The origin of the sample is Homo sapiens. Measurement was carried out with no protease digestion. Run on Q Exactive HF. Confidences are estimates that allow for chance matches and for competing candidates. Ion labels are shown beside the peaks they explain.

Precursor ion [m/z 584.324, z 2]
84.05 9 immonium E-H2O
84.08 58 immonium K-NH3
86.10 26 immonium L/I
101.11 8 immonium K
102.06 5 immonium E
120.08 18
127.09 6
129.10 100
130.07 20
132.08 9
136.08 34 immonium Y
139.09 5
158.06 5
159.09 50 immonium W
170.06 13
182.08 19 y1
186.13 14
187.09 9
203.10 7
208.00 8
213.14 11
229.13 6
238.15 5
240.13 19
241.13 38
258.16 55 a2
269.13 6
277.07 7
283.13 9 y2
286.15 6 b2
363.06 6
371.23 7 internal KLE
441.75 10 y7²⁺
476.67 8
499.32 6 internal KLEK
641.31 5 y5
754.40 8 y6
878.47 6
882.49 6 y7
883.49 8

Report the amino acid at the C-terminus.
Y (tyrosine).

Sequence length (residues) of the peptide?
The peptide is 9 residues long.

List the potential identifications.
WVKLEKTTY
ID confidence: 99%

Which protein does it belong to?
ADP-sugar pyrophosphatase (NUDT5, Q9UKK9), residues 28 to 36.